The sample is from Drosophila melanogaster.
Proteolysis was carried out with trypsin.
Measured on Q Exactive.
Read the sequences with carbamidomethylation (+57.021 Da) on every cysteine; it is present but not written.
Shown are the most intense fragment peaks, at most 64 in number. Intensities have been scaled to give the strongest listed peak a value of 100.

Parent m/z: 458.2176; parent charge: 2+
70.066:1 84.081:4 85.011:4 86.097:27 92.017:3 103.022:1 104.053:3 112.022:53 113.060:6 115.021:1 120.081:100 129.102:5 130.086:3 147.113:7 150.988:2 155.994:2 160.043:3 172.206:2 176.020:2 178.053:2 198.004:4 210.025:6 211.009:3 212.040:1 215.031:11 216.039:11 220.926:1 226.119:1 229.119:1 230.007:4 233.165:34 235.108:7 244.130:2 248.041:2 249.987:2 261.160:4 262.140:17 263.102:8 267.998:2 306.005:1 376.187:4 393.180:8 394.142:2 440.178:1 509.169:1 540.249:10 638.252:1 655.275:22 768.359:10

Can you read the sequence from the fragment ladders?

The precursor at m/z 458.2176 with charge 2+ has a neutral mass of 914.421 Da.

y ions read from the C-terminal end; the starting point is water plus a proton (19.018):
y1 147.113: +128.095 = K
y2 262.140: +115.027 = D
y3 393.180: +131.040 = M
y4 540.249: +147.069 = F
y5 655.275: +115.026 = D
y6 768.359: +113.084 = L/I
Whole peptide (MH+) minus the last y ion: 147.07 = F

b series (read from the N-terminus; start 1.007, a proton):
b2 261.160: +260.153 = a gap that may be F + L/I (this step gives no order)
b3 376.187: +115.027 = D

Calculated mass 914.421 Da; matched peptide FLDFMDK. Caveat: nothing in these steps tells L from I.

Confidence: 99%
Ions assigned: 120.081 immonium F; 233.165 a2; 86.097 immonium L/I; 655.275 y5; 262.140 y2; 540.249 y4; 768.359 y6; 263.102 int. DF; 393.180 y3; 147.113 y1; 235.108 int. DF-CO; 129.102 y1-H2O; 261.160 b2; 376.187 b3; 84.081 immonium K-NH3; 104.053 immonium M; 130.086 y1-NH3; 394.142 int. DFM; 244.130 y2-H2O; 229.119 int. LD; 509.169 int. DFMD; 638.252 y5-NH3